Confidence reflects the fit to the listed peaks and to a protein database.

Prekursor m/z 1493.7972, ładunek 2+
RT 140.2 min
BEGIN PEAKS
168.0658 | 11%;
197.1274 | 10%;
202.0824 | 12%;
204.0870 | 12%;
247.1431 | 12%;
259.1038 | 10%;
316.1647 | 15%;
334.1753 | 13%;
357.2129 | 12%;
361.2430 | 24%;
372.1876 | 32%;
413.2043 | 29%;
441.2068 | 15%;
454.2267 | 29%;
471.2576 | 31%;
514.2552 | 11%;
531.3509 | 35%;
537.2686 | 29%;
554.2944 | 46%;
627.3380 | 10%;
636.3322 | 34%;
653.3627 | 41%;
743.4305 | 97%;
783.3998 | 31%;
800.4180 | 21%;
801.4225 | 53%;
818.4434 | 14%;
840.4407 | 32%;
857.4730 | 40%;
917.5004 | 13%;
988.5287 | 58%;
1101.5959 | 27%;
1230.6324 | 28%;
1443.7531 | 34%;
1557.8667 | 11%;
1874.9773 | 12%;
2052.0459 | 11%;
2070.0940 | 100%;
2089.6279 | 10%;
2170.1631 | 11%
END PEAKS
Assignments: y19+ (2070.09); y7+ (743.43); y9+ (988.53); b8-NH3+ (801.42); y8+ (857.47); y5+ (531.35); y13+ (1443.75); y8-NH3+ (840.44); internal LNSG (372.19); internal PVTD (413.20); y11+ (1230.63); y10+ (1101.60); y3+ (361.24); b8-H2O+ (800.42); b3-H2O+ (316.16); b8+ (818.44); b9+ (917.50); b3+ (334.18); b2+ (247.14); internal SGLV (357.21); internal NS (202.08); y19-H2O+ (2052.05); internal PVTDTI (627.34); internal NSG (259.10); internal VP (197.13)
Call: VFSLNSGLVPVTDTINVEIMNPDGITLK
Probability: 90%
Alternatives: none
Elemental formula: C133H220N32O43S | Precursor mass error: +2.2 ppm | Cleavages seen: 12 of 27 | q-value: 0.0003 | Taxon: Salmo salar | Residues the ladder does not order: V1-F2, L4-L8, P10-I15, N16-V17, P22-D23, G24-I25, T26-K28

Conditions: The sample originates from Salmo salar. Cleavage enzyme: trypsin. Instrument | Q Exactive.